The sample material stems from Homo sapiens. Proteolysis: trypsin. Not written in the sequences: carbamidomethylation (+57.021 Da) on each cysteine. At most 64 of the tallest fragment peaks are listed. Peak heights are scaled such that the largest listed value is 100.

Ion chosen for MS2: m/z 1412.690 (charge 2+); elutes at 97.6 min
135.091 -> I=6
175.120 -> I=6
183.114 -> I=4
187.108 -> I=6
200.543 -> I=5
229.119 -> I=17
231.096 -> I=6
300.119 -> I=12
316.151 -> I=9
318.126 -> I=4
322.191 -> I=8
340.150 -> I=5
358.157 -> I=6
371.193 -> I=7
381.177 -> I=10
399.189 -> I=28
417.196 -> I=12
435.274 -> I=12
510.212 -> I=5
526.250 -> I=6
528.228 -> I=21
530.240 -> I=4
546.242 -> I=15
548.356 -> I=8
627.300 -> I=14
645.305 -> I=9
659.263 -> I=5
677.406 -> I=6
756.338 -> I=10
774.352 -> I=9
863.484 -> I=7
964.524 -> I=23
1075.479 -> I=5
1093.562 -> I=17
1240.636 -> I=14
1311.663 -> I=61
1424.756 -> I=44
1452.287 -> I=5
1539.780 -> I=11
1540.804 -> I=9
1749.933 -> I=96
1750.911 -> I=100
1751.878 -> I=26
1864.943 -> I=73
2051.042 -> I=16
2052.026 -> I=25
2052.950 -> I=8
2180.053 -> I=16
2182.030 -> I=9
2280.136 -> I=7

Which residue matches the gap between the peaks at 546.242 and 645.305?
Gap of 99.063 observed, consistent with residue mass 99.068 for valine (V).

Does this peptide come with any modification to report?
No, nothing to report.

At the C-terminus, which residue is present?
R, that is, arginine.

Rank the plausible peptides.
ETSVEVEWDPLDIAFETWEIIFR
Certainty: 0.99
Close rivals: n/a

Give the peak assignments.
y1 = 175.120 | y2 = 322.191 | y3 = 435.274 | y4 = 548.356 | y5 = 677.406 | y6 = 863.484 | y7 = 964.524 | y8 = 1093.562 | y9 = 1240.636 | y10 = 1311.663 | y11 = 1424.756 | y12 = 1539.780 | y14 = 1749.933 | y15 = 1864.943 | y16 = 2051.042 | y17 = 2180.053 | b2 = 231.096 | b3 = 318.126 | b4 = 417.196 | b5 = 546.242 | b6 = 645.305 | b7 = 774.352 | b3-H2O = 300.119 | b4-H2O = 399.189 | b5-H2O = 528.228 | b6-H2O = 627.300 | b7-H2O = 756.338 | internal SV = 187.108 | internal VE = 229.119 | internal SVE = 316.151

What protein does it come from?
Tenascin (TNC, P24821), residues 725 to 747.

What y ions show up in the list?
y1, y2, y3, y4, y5, y6, y7, y8, y9, y10, y11, y12, y14, y15, y16 and y17.